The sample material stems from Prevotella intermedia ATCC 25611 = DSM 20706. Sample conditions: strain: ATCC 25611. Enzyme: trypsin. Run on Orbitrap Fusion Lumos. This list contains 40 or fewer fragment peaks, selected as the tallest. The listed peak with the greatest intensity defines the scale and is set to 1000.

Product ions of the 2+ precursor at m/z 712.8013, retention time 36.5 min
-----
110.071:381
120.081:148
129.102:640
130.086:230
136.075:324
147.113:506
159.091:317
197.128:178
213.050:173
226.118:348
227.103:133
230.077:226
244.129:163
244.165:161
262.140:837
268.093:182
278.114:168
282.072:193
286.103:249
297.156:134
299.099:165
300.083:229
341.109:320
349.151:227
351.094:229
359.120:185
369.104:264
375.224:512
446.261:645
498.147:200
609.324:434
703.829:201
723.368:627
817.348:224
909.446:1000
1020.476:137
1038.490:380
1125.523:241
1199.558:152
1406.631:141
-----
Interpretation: DN(-17.03)SSEWNYALDK, 0.55
Neutral mass: 1423.588 Da
Annotation: 147.113 y1+ +K, 262.140 y2+ +D, 375.224 y3+ +L, 446.261 y4+ +A, 609.324 y5+ +Y, 723.368 y6+ +N, 909.446 y7+ +W, 1038.490 y8+ +E, 1125.523 y9+ +S, 213.050 b2+ +DN(-17.03), 300.083 b3+ +S, 129.102 y1-H2O+, 130.086 y1-NH3+, 244.129 y2-H2O+, 1020.476 y8-H2O+, 282.072 b3-H2O+, 369.104 b4-H2O+, 498.147 b5-H2O+, 278.114 int. NY, 349.151 int. NYA, 136.075 Imm-Y, 159.091 Imm-W